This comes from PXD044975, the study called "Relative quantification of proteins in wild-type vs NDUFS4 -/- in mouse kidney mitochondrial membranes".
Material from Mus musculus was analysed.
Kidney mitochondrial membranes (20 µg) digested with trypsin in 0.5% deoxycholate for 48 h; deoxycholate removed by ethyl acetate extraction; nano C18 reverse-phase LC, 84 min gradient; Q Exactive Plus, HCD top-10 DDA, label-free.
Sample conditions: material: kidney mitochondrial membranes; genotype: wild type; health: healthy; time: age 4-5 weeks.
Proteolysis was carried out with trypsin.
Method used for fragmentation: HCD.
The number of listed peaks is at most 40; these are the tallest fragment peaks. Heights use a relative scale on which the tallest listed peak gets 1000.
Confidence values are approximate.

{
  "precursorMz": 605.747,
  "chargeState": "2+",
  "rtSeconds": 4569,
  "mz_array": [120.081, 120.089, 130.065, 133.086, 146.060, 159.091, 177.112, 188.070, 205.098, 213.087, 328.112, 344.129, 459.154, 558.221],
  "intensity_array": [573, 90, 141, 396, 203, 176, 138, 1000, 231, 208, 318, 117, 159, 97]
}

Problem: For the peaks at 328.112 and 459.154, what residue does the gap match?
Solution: Peak-to-peak difference 131.042; matches methionine (M), residue mass 131.040.

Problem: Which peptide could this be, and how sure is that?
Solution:
  DPDMVWDFW 99%

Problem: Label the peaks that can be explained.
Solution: 205.098 is y1; 213.087 is b2; 328.112 is b3; 459.154 is b4; 558.221 is b5; 344.129 is internal PDM; 120.081 is immonium F; 159.091 is immonium W

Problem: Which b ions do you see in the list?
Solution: b2, b3, b4 and b5.